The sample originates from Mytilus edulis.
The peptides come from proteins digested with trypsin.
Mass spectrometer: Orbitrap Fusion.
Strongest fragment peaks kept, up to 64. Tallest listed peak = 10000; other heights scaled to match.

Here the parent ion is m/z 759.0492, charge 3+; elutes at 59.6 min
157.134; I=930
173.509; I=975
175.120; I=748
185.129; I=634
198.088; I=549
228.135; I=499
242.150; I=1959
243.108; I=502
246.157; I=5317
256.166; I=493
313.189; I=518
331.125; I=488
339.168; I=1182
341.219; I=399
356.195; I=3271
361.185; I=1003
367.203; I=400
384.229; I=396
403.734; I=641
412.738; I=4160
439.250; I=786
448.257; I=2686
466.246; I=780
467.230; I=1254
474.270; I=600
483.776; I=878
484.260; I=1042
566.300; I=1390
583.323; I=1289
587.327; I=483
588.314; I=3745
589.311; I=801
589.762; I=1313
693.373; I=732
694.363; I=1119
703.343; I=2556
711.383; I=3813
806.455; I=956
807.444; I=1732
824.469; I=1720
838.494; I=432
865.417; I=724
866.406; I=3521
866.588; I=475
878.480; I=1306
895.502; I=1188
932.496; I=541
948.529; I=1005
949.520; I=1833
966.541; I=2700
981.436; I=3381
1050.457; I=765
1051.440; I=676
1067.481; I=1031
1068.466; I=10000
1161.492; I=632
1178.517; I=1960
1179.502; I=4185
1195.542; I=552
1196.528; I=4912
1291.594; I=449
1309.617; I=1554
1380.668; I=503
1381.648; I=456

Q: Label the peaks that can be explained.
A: 175.120 = y1, 246.157 = y2, 361.185 = y3, 474.270 = y4, 588.314 = y5, 703.343 = y6, 866.406 = y7, 981.436 = y8, 1068.466 = y9, 1196.528 = y10, 1309.617 = y11, 243.108 = b2, 356.195 = b3, 484.260 = b4, 583.323 = b5, 711.383 = b6, 824.469 = b7, 895.502 = b8, 966.541 = b9, 1050.457 = y9-H2O, 1051.440 = y9-NH3, 1178.517 = y10-H2O, 1179.502 = y10-NH3, 589.762 = y10-H2O++, 1291.594 = y11-H2O, 339.168 = b3-NH3, 466.246 = b4-H2O, 467.230 = b4-NH3, 566.300 = b5-NH3, 693.373 = b6-H2O, 694.363 = b6-NH3, 806.455 = b7-H2O, 807.444 = b7-NH3, 878.480 = b8-NH3, 948.529 = b9-H2O, 949.520 = b9-NH3, 157.134 = internal-LA-CO, 185.129 = internal-LA, 228.135 = internal-NL, 242.150 = internal-LQ, 256.166 = internal-LAA, 313.189 = internal-QLA, 331.125 = internal-QSD, 341.219 = internal-LQV, 384.229 = internal-QLAA

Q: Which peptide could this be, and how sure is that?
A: QNLQVQLAAIQSDYDNLN(deam)AR (high, 99%)

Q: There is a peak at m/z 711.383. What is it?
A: Assignment for m/z 711.383: b6, i.e. the first 6 residues (QNLQVQ), charge 1+.

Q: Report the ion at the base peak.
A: m/z 1068.466 is y9: the last 9 residues (SDYDNLNAR), charge 1+.